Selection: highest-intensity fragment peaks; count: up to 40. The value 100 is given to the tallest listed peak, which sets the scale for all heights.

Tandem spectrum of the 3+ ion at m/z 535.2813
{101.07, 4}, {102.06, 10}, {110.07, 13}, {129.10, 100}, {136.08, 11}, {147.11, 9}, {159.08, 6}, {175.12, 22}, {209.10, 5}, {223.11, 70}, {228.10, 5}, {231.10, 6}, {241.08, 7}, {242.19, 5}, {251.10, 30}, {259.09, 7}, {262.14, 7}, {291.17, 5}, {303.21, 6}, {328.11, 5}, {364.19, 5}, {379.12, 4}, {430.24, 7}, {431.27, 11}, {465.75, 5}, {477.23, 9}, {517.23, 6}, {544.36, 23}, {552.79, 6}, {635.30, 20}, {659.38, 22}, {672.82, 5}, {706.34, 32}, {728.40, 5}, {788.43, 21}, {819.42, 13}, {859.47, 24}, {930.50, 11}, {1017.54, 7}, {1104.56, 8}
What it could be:
1) LKEESSAAEDLQKR: 0.99
Mods: none; Elemental formula: C66H114N20O26; Mass error: +0.5 ppm; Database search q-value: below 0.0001; Protein: ELK domain-containing protein (NCU04826, Q7S6K9); Position in protein: 653-666; Taxon: Neurospora crassa
Identified fragments: imm Q at 101.07 | imm E at 102.06 | y(1) at 175.12 | b(2) at 242.19 | y(2) at 303.21 | b(7)-18^2 at 364.19 | y(7)^2 at 430.24 | y(3) at 431.27 | y(8)^2 at 465.75 | y(4) at 544.36 | y(10)^2 at 552.79 | y(5) at 659.38 | y(12)-18^2 at 672.82 | y(6) at 788.43 | y(7) at 859.47 | y(8) at 930.50 | y(9) at 1017.54 | y(10) at 1104.56

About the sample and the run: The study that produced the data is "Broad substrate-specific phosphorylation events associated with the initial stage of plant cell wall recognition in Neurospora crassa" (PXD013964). The sample was sourced from Neurospora crassa. Sample details: strain: FGSC 2489; genotype: wild type; medium: Vogel's salts, pre-grown on 2% sucrose; treatment: D-xylose; dose: 2 mM; time: 2 minute. The peptides come from proteins digested with trypsin. Acquired on Q Exactive.